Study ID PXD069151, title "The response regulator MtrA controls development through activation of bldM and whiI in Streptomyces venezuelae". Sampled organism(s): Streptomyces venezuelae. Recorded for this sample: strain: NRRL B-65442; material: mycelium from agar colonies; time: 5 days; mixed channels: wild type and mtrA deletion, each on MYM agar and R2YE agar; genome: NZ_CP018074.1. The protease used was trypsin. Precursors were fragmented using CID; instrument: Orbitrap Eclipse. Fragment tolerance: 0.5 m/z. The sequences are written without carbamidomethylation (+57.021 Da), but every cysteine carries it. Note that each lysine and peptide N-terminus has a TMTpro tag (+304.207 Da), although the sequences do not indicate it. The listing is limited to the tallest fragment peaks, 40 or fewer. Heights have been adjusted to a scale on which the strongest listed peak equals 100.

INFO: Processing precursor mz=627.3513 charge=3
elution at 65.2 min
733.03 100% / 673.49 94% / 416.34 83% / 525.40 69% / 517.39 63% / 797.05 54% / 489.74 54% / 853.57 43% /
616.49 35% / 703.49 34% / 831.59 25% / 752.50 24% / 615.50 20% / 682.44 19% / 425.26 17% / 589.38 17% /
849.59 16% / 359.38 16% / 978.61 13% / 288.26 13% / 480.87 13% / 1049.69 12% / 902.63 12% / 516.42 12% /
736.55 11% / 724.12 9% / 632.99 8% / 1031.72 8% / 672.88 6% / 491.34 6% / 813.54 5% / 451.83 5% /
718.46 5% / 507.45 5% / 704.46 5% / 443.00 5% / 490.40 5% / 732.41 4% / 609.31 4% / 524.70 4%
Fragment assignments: y2 288.26; y3 359.38; y4 416.34; y5 517.39; y6 616.49; y7 703.49; y8 831.59; y9 902.63; y9^2+ 451.83; b5 736.55; b6 849.59; b7 978.61; b8 1049.69; b8^2+ 525.40; b9^2+ 589.38; b10^2+ 632.99; b11^2+ 682.44; b12^2+ 733.03; b14^2+ 797.05; b15^2+ 853.57; y8-H2O 813.54; y9-H2O^2+ 443.00; y10-H2O^2+ 507.45; b5-H2O 718.46; b11-H2O^2+ 673.49; b12-H2O^2+ 724.12; b13-H2O^2+ 752.50; y10^2+ or b8-H2O^2+ 516.42; y7 M+1 704.46
Potential peptides:
  TVSGSLEAQSVTGALR 0.99
Modified residues: only the fixed ones | Monoisotopic mass: 1879.0335 Da | Precursor error: -0.8 ppm | Bond coverage: 11 of 15 | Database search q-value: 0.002 | From protein: DUF4097 domain-containing protein (DEJ46_12710, A0A5P2AUH1) | Protein positions: 138-153 | Taxon: Streptomyces venezuelae | Order not fixed by the main ion series: T1-S5